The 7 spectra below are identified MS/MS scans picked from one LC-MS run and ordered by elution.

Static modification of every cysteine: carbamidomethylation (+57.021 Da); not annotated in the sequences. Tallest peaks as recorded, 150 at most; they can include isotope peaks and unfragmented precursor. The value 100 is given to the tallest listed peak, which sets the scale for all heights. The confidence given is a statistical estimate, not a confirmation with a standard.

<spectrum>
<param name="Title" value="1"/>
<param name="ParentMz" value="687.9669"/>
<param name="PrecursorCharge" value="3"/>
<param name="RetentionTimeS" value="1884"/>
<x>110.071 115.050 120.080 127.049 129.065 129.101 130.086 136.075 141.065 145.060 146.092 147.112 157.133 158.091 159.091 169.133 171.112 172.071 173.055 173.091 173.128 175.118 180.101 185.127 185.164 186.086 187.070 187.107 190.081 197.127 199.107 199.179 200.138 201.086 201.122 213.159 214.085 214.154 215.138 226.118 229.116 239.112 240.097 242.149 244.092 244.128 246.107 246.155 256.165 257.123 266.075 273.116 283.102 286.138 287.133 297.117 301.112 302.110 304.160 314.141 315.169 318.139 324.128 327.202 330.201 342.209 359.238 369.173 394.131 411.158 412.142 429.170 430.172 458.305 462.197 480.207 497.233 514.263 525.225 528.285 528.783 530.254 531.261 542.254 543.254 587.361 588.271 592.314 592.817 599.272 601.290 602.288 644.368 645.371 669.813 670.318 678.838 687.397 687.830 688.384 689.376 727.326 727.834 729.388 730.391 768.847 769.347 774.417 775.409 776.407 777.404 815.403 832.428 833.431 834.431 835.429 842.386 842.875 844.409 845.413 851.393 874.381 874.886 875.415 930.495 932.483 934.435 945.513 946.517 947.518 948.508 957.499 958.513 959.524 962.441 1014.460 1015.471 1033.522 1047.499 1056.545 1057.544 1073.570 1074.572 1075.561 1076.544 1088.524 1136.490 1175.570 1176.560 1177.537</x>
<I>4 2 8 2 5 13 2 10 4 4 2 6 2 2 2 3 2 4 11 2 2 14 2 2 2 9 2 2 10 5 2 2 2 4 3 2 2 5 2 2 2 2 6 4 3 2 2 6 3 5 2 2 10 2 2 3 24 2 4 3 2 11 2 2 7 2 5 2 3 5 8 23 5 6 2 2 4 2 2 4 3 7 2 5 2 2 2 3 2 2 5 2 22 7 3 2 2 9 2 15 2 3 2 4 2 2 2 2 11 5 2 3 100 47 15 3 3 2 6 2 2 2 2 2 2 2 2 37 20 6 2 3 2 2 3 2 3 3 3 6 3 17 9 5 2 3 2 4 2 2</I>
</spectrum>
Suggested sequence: GGAEFM(+15.99)DYSMIDKAPEER
Confidence: 0.99
Precursor mass error: -1.5 ppm
Bonds covered: 15 of 17
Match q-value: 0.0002
Order taken from the database: P15-E16
Fragment ions:
  115.050 b2
  120.080 immonium F
  136.075 immonium Y
  158.091 a3
  175.118 y1
  186.086 b3
  287.133 y2-NH3
  297.117 b4-H2O
  304.160 y2
  462.197 b5
  530.254 y4
  531.261 y4 M+1
  601.290 y5
  602.288 y5 M+1
  669.813 y11²⁺
  670.318 y11²⁺ M+1
  727.326 y12²⁺
  727.834 y12²⁺ M+1
  729.388 y6
  730.391 y6 M+1
  842.386 y14-CH4SO²⁺
  844.409 y7
  845.413 y7 M+1
  874.381 y14²⁺
  874.886 y14²⁺ M+1
  957.499 y8
  1088.524 y9
  1175.570 y10
Looks chimeric with: DGQQIGMGEVLAR (2+, m/z 687.35): b2 173.055, y2 246.155, b3 301.112, y3 359.238, b4 429.170, y4 458.305, b5 542.254, b6 599.272, y6 644.368, y7 775.409, y8 832.428, y9 945.513, y10 1073.570

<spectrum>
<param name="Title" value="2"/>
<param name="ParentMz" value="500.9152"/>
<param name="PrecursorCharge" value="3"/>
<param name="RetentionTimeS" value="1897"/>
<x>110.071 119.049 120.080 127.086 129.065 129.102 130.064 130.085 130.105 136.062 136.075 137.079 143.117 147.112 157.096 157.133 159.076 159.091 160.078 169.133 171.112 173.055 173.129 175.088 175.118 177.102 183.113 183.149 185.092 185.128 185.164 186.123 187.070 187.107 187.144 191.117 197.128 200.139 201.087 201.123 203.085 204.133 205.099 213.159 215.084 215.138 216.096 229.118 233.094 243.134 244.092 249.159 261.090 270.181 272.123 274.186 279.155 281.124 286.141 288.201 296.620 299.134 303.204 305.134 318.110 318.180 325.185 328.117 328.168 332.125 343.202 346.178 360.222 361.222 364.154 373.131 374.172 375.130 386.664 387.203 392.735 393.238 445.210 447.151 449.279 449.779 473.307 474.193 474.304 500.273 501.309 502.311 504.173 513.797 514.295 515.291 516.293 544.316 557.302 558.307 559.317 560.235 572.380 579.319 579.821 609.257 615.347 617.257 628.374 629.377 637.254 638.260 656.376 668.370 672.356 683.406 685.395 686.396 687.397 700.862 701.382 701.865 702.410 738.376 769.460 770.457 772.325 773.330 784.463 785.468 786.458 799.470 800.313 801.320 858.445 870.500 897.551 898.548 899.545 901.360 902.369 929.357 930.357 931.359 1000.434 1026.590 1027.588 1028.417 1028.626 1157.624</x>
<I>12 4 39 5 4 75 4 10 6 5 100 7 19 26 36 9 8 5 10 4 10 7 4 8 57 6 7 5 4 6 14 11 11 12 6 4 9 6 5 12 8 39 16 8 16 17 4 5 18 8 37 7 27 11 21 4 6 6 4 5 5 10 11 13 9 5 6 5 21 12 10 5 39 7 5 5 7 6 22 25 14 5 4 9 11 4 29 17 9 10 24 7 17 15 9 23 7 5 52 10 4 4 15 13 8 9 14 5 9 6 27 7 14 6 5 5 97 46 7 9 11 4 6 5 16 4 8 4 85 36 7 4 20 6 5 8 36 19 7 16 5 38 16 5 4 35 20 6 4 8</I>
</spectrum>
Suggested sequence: SDRDYYEVLGVGK
Confidence: 0.99
Precursor mass error: -1.2 ppm
Bonds covered: 9 of 12
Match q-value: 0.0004
Order taken from the database: S1-D4
Fragment ions:
  129.102 y1-H2O
  130.085 y1-NH3
  130.105 y1-H2O M+1
  136.075 immonium Y
  137.079 immonium Y M+1
  147.112 y1
  186.123 y2-H2O
  187.107 y2-NH3
  204.133 y2
  270.181 int VLG
  303.204 y3
  360.222 y4
  361.222 y4 M+1
  473.307 y5
  474.193 b4
  572.380 y6
  609.257 a5
  637.254 b5
  638.260 b5 M+1
  683.406 y7-H2O
  772.325 a6
  773.330 a6 M+1
  800.313 b6
  801.320 b6 M+1
  901.360 a7
  902.369 a7 M+1
  929.357 b7
  930.357 b7 M+1
  931.359 b7 M+2
  1000.434 a8
  1028.417 b8
Looks chimeric with: VGDAMEIVGIKPDR (3+, m/z 500.60): b2 157.096, y1 175.118, b3 272.123, y4 515.291, y5 628.374, y6 685.395, y7 784.463, y8 897.551, y9 1026.590, y10 1157.624

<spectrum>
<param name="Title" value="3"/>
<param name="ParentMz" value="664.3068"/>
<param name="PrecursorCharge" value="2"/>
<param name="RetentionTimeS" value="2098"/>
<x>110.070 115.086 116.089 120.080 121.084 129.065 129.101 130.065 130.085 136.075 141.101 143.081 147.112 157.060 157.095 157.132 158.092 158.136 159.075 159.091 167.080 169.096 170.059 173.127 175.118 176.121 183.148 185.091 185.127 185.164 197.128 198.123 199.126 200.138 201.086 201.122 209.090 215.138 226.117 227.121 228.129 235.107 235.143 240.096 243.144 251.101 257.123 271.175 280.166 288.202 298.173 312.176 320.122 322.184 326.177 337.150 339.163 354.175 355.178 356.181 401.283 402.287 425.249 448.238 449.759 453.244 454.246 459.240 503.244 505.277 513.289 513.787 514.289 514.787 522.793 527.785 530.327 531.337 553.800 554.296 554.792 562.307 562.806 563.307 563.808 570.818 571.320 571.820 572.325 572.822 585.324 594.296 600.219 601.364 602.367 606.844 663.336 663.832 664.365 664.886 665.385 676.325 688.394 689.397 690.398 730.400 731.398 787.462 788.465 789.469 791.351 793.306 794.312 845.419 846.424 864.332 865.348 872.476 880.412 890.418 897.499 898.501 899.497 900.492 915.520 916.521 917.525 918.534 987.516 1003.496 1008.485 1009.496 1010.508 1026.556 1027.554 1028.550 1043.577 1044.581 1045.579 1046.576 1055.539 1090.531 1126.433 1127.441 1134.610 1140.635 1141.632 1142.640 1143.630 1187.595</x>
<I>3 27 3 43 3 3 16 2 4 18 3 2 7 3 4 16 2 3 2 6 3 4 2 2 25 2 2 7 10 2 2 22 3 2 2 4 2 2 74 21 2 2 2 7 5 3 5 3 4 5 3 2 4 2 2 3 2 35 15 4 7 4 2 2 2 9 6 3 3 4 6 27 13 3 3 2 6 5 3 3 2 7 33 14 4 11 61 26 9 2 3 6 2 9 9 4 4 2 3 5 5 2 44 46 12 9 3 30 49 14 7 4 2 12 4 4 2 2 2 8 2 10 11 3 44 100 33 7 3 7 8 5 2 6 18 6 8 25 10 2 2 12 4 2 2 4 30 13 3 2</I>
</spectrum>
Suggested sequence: DGFYDGTIFHR
Confidence: 0.90
Precursor mass error: -0.2 ppm
Bonds covered: 6 of 10
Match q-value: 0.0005
Order taken from the database: D1-F3, G6-I8
Fragment ions:
  110.070 immonium H
  120.080 immonium F
  121.084 immonium F M+1
  136.075 immonium Y
  158.092 y1-NH3
  175.118 y1
  176.121 y1 M+1
  312.176 y2
  320.122 b3
  459.240 y3
  730.400 y6
  731.398 y6 M+1
  845.419 y7
  846.424 y7 M+1
  1008.485 y8
  1009.496 y8 M+1
  1010.508 y8 M+2
Looks chimeric with: LAPQQVSAEILR (2+, m/z 662.88): b2 185.127, y2 288.202, y3 401.283, y4 530.327, y5 601.364, y6 688.394, y7 787.462, y8 915.520, y9 1043.577, y10 1140.635

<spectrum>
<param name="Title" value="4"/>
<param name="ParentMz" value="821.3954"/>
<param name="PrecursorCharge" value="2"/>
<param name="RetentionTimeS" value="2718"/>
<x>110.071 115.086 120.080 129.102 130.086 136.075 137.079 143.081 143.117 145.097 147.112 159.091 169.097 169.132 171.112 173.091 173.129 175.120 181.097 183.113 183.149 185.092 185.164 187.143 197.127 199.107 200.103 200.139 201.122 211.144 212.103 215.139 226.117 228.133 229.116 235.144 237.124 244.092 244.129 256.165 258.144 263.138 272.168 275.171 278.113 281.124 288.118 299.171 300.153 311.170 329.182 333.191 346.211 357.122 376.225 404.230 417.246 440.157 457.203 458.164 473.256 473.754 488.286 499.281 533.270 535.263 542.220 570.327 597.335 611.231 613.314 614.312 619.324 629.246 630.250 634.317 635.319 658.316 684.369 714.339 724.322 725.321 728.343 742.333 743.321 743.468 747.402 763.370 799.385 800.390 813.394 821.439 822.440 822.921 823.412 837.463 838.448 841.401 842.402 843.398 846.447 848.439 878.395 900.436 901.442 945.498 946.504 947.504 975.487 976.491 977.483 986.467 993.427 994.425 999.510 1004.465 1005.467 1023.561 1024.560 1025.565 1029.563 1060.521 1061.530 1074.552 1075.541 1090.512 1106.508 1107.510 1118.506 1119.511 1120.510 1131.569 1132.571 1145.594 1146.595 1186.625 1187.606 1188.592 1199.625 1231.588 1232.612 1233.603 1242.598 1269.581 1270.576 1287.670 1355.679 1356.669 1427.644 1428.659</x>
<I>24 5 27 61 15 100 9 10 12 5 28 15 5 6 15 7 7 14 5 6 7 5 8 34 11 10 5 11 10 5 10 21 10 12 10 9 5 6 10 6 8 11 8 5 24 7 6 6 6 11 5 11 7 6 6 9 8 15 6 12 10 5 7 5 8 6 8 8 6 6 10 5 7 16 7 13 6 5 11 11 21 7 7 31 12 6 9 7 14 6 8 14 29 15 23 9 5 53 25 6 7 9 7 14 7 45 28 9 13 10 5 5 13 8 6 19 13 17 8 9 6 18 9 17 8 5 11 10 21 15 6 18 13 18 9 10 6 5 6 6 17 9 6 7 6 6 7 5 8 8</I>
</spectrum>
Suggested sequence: TLGTYIDDIDQTMR
Confidence: 0.99
Precursor mass error: +2.8 ppm
Bonds covered: 8 of 13
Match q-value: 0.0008
Order taken from the database: T1-L2, G3-T4, I9-D10, Q11-M13
Fragment ions:
  136.075 immonium Y
  137.079 immonium Y M+1
  175.120 y1
  187.143 a2
  197.127 b2-H2O
  215.139 b2
  535.263 y4
  714.339 y12²⁺
  763.370 y6
  878.395 y7
  993.427 y8
  994.425 y8 M+1
  1106.508 y9
  1107.510 y9 M+1
  1269.581 y10
  1270.576 y10 M+1
  1427.644 y12
  1428.659 y12 M+1
Looks chimeric with: TTSHDSIVYNLTADPTLTEAWK (3+, m/z 821.74): y1 147.112, y2 333.191, y3 404.230, y4 533.270, b5 542.220, y5 634.317, b7 742.333, y6 747.402, b8 841.401, y8 945.498, b9 1004.465, y9 1060.521, b10 1118.506, y10 1131.569, b11 1231.588, y11 1232.612

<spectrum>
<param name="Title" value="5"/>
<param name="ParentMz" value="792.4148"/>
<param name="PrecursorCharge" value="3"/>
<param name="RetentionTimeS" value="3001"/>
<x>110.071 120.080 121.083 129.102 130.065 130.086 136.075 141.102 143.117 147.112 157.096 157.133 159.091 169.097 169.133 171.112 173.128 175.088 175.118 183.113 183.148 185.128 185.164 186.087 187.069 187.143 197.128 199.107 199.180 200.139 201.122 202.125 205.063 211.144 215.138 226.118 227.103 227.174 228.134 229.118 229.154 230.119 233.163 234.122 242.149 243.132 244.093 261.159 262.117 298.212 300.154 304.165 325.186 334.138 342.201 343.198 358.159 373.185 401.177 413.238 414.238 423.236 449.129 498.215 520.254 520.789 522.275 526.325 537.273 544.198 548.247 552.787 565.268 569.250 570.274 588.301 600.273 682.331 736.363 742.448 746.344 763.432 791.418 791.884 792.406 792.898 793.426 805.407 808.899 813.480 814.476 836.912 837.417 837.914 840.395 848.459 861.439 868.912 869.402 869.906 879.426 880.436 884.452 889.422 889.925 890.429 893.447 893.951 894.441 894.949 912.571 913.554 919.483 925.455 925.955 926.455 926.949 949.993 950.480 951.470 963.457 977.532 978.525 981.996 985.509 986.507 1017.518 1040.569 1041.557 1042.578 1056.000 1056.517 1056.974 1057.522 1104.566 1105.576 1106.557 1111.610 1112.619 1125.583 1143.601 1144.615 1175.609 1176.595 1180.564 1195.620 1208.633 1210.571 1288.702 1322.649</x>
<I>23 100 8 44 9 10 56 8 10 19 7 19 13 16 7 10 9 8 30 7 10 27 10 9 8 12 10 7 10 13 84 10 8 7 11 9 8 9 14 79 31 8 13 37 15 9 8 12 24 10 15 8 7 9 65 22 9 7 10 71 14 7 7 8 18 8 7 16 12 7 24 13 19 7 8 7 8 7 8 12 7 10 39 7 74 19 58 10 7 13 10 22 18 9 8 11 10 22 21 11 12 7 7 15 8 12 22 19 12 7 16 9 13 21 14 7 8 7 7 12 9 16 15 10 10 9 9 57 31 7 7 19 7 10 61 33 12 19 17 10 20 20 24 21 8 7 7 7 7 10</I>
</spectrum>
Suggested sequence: DIIAILGM(+15.99)DELAPEDKLTVM(+15.99)R
Confidence: 0.99
Precursor mass error: +4.3 ppm
Bonds covered: 11 of 20
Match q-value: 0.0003
Order taken from the database: D1-I2, M8-E10, P13-L17, T18-M20
Fragment ions:
  175.118 y1
  201.122 a2
  202.125 a2 M+1
  229.118 b2
  230.119 b2 M+1
  298.212 int IIA
  342.201 b3
  358.159 int DEL
  413.238 b4
  414.238 b4 M+1
  449.129 int GM(+15.99)DE
  520.789 y9-CH4SO²⁺
  522.275 y4
  526.325 b5
  552.787 y9²⁺
  588.301 y10²⁺
  792.406 parent³⁺
  814.476 y7-CH4SO
  836.912 y15-CH4SO²⁺
  837.417 y15-CH4SO²⁺ M+1
  837.914 y15-CH4SO²⁺ M+2
  840.395 y14²⁺
  861.439 y7-NH3
  868.912 y15²⁺
  925.455 y16²⁺
  925.955 y16²⁺ M+1
  926.455 y16²⁺ M+2
  926.949 y16²⁺ M+3
  949.993 y17-CH4SO²⁺
  981.996 y17²⁺
  985.509 y18-CH4SO²⁺
  1017.518 y18²⁺
  1040.569 y9-CH4SO
  1104.566 y9
  1105.576 y9 M+1
  1111.610 y10-CH4SO
  1112.619 y10-CH4SO M+1
  1175.609 y10
  1288.702 y11

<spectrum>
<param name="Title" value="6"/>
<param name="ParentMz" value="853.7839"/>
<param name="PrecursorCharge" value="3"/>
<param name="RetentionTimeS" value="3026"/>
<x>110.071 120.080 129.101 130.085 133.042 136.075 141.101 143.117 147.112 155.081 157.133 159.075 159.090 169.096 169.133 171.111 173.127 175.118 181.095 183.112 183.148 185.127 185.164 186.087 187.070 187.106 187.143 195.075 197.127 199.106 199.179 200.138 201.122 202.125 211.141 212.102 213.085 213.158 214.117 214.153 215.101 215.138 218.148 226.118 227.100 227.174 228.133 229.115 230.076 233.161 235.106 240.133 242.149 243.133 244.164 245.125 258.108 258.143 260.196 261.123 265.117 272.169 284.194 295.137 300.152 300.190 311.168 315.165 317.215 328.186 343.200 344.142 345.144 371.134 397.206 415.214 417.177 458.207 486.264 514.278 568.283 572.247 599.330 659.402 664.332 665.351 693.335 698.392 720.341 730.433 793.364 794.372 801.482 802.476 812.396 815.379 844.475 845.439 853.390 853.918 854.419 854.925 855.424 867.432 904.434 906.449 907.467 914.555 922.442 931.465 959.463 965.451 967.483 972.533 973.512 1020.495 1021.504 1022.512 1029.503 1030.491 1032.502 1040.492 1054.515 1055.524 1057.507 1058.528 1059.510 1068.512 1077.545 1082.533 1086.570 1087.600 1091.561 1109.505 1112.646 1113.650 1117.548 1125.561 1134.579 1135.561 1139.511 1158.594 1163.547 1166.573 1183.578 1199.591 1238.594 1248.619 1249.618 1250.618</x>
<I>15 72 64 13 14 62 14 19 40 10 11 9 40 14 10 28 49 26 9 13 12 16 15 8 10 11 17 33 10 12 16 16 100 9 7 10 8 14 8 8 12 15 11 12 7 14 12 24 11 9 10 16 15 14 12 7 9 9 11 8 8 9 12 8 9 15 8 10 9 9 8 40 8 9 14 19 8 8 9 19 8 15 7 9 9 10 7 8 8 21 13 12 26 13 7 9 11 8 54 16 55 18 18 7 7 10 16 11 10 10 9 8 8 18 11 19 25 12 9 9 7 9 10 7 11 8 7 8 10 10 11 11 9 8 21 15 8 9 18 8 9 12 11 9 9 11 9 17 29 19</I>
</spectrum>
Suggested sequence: TVVWNGPM(+15.99)GVFENPTLAAGTLAVAK
Confidence: 0.99
Precursor mass error: +3.7 ppm
Bonds covered: 12 of 24
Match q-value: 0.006
Order taken from the database: T1-V2, N5-V10, F11-N13, P14-T15, G19-A22
Fragment ions:
  120.080 immonium F
  129.101 y1-H2O
  130.085 y1-NH3
  147.112 y1
  159.090 immonium W
  173.127 a2
  183.112 b2-H2O
  200.138 y2-H2O
  201.122 b2
  202.125 b2 M+1
  218.148 y2
  242.149 int AVA
  284.194 int LAV
  300.190 b3
  317.215 y3
  486.264 b4
  659.402 y7
  730.433 y8
  801.482 y9
  914.555 y10
  1029.503 a10
  1040.492 b10-NH3
  1057.507 b10
  1112.646 y12
  1113.650 y12 M+1
Looks chimeric with: IDDIDLNLEDFVQR (2+, m/z 852.93): y1 175.118, b2 229.115, b3 344.142, b5 572.247, y5 664.332, y8 1020.495

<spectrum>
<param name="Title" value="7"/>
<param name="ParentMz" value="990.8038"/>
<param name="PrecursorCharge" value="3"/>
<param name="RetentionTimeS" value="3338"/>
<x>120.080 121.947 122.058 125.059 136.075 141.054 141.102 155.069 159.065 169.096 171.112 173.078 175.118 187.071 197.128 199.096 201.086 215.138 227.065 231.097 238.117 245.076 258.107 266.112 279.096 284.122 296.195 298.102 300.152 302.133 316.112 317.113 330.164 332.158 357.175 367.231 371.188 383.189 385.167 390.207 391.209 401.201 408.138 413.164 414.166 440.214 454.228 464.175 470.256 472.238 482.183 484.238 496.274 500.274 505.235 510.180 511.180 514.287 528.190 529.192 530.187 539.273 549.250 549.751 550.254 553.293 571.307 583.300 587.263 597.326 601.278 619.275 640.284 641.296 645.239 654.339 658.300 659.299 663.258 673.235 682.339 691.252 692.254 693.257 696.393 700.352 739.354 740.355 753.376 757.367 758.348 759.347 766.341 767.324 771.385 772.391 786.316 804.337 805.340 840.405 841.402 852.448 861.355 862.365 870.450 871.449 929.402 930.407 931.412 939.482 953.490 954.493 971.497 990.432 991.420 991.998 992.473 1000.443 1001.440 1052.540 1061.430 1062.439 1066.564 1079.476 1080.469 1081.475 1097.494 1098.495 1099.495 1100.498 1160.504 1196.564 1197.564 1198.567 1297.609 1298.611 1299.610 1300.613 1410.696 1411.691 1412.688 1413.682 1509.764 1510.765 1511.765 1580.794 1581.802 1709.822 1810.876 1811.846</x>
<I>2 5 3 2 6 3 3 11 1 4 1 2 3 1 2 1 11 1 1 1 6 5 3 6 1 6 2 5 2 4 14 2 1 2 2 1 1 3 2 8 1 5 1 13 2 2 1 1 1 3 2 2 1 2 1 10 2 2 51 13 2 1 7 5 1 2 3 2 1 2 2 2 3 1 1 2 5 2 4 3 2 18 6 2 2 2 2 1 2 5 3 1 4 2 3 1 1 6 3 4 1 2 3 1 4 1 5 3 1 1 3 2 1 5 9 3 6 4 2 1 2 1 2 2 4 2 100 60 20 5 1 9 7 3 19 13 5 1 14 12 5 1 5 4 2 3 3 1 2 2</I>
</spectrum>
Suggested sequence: (-17.03)-QTAEDYLGEAVTEAVITVPAYFNDSQR
Confidence: 0.99
Precursor mass error: -1.2 ppm
Bonds covered: 22 of 26
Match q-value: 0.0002
Order taken from the database: Q1-A3, E9-A10, S25-Q26
Fragment ions:
  120.080 immonium F
  136.075 immonium Y
  141.102 int PA-CO
  169.096 int PA
  171.112 int LG
  175.118 y1
  187.071 int GE
  197.128 int VP
  201.086 int AE
  215.138 int IT
  227.065 int ED-H2O
  231.097 int TE
  245.076 int ED
  258.107 int GEA
  266.112 b3-H2O
  279.096 int DY
  284.122 b3
  298.102 int AED-H2O
  300.152 int LGE
  302.133 int TAE
  316.112 int AED
  317.113 int AED M+1
  330.164 int VTE
  332.158 int PAY
  357.175 int GEAV
  371.188 int LGEA
  385.167 a4
  390.207 y3
  391.209 y3 M+1
  401.201 int EAVT
  408.138 int EDY
  413.164 b4
  414.166 b4 M+1
  464.175 int FNDS
  505.235 y4
  510.180 b5-H2O
  511.180 b5-H2O M+1
  528.190 b5
  529.192 b5 M+1
  549.250 y9²⁺
  549.751 y9²⁺ M+1
  550.254 y9²⁺ M+2
  619.275 y5
  663.258 a6
  673.235 b6-H2O
  691.252 b6
  692.254 b6 M+1
  693.257 b6 M+2
  766.341 y6
  786.316 b7-H2O
  804.337 b7
  805.340 b7 M+1
  861.355 b8
  862.365 b8 M+1
  929.402 y7
  930.407 y7 M+1
  931.412 y7 M+2
  1000.443 y8
  1001.440 y8 M+1
  1061.430 b10
  1062.439 b10 M+1
  1079.476 y9-H2O
  1080.469 y9-NH3
  1081.475 y9-NH3 M+1
  1097.494 y9
  1098.495 y9 M+1
  1099.495 y9 M+2
  1100.498 y9 M+3
  1160.504 b11
  1196.564 y10
  1197.564 y10 M+1
  1198.567 y10 M+2
  1297.609 y11
  1298.611 y11 M+1
  1299.610 y11 M+2
  1300.613 y11 M+3
  1410.696 y12
  1411.691 y12 M+1
  1412.688 y12 M+2
  1413.682 y12 M+3
  1509.764 y13
  1510.765 y13 M+1
  1511.765 y13 M+2
  1580.794 y14
  1581.802 y14 M+1
  1709.822 y15
  1810.876 y16

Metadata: Experimental condition: organism: human gut metagenome; material: feces (ex vivo cultured gut microbiota). Digest: trypsin. Run on Orbitrap Exploris 480, fragmented with HCD.